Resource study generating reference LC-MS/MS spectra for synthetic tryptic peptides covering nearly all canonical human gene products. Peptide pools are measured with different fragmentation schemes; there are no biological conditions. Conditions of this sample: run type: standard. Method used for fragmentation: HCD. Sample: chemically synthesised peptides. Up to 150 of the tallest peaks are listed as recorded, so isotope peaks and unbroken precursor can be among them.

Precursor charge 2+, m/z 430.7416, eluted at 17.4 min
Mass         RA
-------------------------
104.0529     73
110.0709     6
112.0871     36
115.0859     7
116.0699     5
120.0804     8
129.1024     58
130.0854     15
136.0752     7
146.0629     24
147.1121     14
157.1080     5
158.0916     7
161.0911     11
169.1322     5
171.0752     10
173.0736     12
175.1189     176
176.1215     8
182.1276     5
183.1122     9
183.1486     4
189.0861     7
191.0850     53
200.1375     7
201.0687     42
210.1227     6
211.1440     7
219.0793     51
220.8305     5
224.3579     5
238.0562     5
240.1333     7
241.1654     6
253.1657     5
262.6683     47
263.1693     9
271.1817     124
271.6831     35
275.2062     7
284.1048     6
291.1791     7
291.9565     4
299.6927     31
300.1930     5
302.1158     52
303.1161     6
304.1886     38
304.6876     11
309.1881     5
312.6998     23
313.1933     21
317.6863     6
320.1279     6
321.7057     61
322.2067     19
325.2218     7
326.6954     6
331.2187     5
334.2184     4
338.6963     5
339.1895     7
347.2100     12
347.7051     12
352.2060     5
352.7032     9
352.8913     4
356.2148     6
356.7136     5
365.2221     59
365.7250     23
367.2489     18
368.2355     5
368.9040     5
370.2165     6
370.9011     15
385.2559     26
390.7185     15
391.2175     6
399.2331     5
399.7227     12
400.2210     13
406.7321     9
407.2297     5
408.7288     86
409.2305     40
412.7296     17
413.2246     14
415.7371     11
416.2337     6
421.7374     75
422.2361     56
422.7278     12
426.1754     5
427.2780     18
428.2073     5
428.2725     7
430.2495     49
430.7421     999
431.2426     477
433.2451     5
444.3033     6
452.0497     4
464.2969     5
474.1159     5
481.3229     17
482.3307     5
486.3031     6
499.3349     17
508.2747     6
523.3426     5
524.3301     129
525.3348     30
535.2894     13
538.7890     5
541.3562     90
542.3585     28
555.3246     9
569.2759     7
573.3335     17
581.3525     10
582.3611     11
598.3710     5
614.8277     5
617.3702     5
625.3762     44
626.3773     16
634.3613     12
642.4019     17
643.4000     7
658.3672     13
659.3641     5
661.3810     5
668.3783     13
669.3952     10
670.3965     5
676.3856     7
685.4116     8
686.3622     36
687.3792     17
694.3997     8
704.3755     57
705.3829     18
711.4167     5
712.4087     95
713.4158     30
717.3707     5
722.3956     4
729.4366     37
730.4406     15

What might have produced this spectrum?
MSTPLRR - firm, 99%

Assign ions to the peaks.
y1 +R 175.1189, y2 +R 331.2187, y3 +L 444.3033, y4 +P 541.3562, y4++ 271.1817, y5 +T 642.4019, y5++ 321.7057, y6 +S 729.4366, y6++ 365.2221, b2 +MS 219.0793, b3 +T 320.1279, b6 +PLR 686.3622, y1-H2O 157.1080, y1-NH3 158.0916, y3-NH3 427.2780, y4-H2O 523.3426, y4-NH3 524.3301, y4-NH3++ 262.6683, y5-NH3 625.3762, y5-H2O++ 312.6998, y5-NH3++ 313.1933, y6-NH3 712.4087, y6-H2O++ 356.2148, b2-H2O 201.0687, b3-H2O 302.1158, a2 191.0850, a6 658.3672, precursor-H2O++ 421.7374, precursor++ 430.7421, internal ST-CO 161.0911, internal ST-H2O 171.0752, internal PL-CO 183.1486, internal ST 189.0861, internal PL 211.1440, immonium M 104.0529, immonium R-NH3 112.0871, y1 M+1 176.1215, y4-NH3++ M+1 263.1693, y4++ M+1 271.6831, b3-H2O M+1 303.1161, y5++ M+1 322.2067, y6-H2O++ M+1 356.7136, y6++ M+1 365.7250, precursor-H2O++ M+1 422.2361, precursor++ M+1 431.2426, y4-NH3 M+1 525.3348, y4 M+1 542.3585, y5-NH3 M+1 626.3773, y5 M+1 643.4000, y6-NH3 M+1 713.4158, y6 M+1 730.4406

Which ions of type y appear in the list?
y1, y2, y3, y4, y5 and y6.

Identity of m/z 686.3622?
The peak at m/z 686.3622 is b6: the first 6 residues (MSTPLR), charge 1+.